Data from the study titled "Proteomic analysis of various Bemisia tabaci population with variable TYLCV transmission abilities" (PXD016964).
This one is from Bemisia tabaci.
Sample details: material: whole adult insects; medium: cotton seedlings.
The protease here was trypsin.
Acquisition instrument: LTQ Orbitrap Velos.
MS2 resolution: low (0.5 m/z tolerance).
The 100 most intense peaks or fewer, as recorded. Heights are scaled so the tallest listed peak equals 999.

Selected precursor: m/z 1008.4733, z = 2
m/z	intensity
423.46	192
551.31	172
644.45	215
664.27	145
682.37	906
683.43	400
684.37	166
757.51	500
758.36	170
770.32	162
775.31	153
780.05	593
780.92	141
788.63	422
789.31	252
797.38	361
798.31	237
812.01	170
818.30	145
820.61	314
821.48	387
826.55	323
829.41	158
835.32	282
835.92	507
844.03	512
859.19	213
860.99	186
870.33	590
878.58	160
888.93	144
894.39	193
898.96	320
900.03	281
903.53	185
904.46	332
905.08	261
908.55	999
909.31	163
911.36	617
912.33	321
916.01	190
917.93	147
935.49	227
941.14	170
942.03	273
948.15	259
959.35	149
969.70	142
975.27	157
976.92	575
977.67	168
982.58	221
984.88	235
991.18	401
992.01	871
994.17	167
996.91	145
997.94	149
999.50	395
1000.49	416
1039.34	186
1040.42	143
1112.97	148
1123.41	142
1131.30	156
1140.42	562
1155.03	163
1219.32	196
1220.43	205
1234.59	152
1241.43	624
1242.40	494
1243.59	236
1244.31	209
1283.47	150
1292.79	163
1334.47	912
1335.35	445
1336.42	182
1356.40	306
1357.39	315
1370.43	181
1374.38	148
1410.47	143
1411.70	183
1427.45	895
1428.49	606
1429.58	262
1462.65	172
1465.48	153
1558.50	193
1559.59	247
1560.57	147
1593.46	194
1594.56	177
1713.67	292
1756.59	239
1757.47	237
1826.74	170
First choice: SLEQMGETTKNDMGAYIK
Est. probability: 99%
Modifications: none; Chemical formula: C84H138N22O31S2; Monoisotopic mass: 2014.9340 Da; Share of listed intensity explained: 44%; Source protein: SP14.73 (BEMITA_LOCUS4803, A0A7S5LK75); Location: 33-50; Precursor neutral mass: 2014.932 Da; Order not shown by the fragments: S1-L2, G14-A15, I17-K18
Peak identities: {"908.55": "y16++", "1334.47": "b12", "682.37": "y6", "1427.45": "y13", "1241.43": "y11", "911.36": "y8", "1428.49": "y13 13C", "780.05": "y14++", "1140.42": "y10", "844.03": "y15++", "1242.40": "y11 13C", "1335.35": "b12 13C", "683.43": "y6 13C", "999.50": "precursor-H2O++", "797.38": "y7", "912.33": "y8 13C", "1756.59": "b16", "1757.47": "b16 13C", "798.31": "y7 13C", "859.19": "b8-NH3", "1219.32": "b11", "1593.46": "b15", "894.39": "y8-NH3", "1558.50": "y14", "1039.34": "y9", "1370.43": "y12", "1594.56": "b15 13C", "551.31": "y5", "775.31": "b7", "1465.48": "b13", "959.35": "b9-H2O", "664.27": "y6-H2O", "1040.42": "y9 13C", "1123.41": "y10-NH3"}